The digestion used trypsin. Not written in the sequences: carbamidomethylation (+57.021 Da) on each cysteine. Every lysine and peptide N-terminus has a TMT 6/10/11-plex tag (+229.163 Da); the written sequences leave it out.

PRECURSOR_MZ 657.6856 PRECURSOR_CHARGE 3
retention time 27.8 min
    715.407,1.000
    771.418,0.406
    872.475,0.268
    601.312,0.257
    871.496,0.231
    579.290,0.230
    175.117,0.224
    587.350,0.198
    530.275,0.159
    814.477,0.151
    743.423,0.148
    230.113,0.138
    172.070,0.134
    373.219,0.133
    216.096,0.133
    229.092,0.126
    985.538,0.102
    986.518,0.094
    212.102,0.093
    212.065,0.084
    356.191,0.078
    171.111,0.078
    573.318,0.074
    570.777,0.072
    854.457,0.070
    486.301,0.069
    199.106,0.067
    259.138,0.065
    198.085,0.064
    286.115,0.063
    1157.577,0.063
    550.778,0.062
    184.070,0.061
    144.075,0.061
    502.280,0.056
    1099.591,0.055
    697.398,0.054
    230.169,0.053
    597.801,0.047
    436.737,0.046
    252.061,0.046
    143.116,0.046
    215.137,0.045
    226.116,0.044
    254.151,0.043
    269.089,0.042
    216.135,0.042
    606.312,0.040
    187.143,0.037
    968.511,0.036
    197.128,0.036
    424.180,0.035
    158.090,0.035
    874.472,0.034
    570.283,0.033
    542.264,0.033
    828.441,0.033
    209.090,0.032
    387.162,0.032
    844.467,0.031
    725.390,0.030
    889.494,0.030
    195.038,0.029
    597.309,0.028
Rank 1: DNAAGLTNNGVGATIPTR
How sure: 99%
Alternatives: -
PTMs: only the fixed ones
Molecular formula: C79[13C]4H140N25[15N]O29
Share of listed intensity explained: 81%
Order not shown by the fragments: D1-A3, G5-L6, G12-A13, P16-T17
Labelled peaks: internal GL-CO at 143.12, internal NG-CO at 144.08, y1-NH3 at 158.09, internal GL at 171.11, internal NG at 172.07, y1 at 175.12, internal LT-CO at 187.14, internal LT-H2O at 197.13, internal TN-H2O at 198.09, internal PT at 199.11, internal GAT-H2O at 212.10, internal LT at 215.14, internal TN at 216.10, internal NN at 229.09, internal GAT at 230.11, cleaved tag at 230.17, y2-NH3 at 259.14, internal NNG at 286.12, y3-NH3 at 356.19, y3 at 373.22, internal TNNG at 387.16, y4 at 486.30, a3 at 502.28, b3 at 530.28, a4 at 573.32, y5 at 587.35, b4 at 601.31, y7-H2O at 697.40, y7 at 715.41, a6 at 743.42, b6 at 771.42, y8 at 814.48, a7 at 844.47, b7-H2O at 854.46, y9 at 871.50, b7 at 872.48, y10 at 985.54, b8 at 986.52, y11 at 1099.59, b10 at 1157.58